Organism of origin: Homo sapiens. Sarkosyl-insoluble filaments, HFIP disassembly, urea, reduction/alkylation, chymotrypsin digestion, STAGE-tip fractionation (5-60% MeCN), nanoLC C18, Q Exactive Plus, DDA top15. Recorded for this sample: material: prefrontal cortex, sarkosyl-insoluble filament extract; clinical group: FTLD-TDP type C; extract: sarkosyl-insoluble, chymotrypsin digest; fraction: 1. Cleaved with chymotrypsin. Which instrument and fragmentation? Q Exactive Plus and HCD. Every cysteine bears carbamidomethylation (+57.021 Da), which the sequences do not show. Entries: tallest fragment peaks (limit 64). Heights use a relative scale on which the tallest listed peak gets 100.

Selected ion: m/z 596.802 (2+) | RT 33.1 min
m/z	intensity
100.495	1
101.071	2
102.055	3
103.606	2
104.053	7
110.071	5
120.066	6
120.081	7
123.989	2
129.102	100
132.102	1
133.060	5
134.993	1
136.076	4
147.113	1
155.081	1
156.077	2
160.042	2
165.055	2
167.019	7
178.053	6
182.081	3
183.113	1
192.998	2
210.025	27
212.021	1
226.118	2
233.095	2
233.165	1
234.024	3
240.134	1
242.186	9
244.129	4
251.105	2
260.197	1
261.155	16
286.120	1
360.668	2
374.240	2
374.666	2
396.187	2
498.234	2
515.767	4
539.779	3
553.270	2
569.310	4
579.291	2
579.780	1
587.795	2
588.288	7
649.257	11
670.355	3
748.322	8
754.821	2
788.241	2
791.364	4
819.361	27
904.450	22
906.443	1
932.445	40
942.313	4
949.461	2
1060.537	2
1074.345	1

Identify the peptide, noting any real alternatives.
FDRDDVALKN (prob. 99%)

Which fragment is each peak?
imm. F = 120.081; y1 = 133.060; y2-NH3 = 244.129; y2 = 261.155; y3 = 374.240; b6++ = 374.666; parent-H2O++ = 587.795; parent-NH3++ = 588.288; b5 = 649.257; b6 = 748.322; a7 = 791.364; b7 = 819.361; a8 = 904.450; b8 = 932.445; b9 = 1060.537

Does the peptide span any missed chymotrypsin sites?
Missed after F1 and L8; count 2.